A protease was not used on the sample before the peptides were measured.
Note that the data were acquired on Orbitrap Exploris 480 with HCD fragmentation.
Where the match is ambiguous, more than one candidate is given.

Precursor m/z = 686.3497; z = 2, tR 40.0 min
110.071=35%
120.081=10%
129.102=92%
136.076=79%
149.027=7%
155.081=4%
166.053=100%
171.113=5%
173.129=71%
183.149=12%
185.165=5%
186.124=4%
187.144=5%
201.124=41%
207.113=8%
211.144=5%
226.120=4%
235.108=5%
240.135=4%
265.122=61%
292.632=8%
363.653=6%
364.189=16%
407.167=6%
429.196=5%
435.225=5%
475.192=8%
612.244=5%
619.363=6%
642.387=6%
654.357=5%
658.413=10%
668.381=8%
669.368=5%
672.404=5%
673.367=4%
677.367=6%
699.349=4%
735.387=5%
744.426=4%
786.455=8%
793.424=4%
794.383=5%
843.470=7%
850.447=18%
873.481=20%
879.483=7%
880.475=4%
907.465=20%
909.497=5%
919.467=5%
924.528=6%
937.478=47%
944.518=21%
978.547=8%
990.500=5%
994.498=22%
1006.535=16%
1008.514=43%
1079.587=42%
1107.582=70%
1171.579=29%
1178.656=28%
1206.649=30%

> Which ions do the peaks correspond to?
136.076: imm(Y); 166.053: y1; 171.113: GI internal; 173.129: a2; 201.124: b2; 207.113: YA-28 internal; 235.108: YA internal; 265.122: y2; 364.189: b3; 435.225: b4; 654.357: prec-64^2; 793.424: y7; 850.447: y8; 873.481: y9-64; 919.467: b9-18; 937.478: b9; 944.518: y10-64; 990.500: y10-18; 994.498: b10; 1008.514: y10; 1079.587: a11; 1107.582: b11; 1171.579: y11; 1178.656: a12; 1206.649: b12

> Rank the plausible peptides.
{"SLYASGRTTGIVM(+15.99)": "confident, 99%"}

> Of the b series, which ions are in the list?
b2, b3, b4, b9, b10, b11 and b12.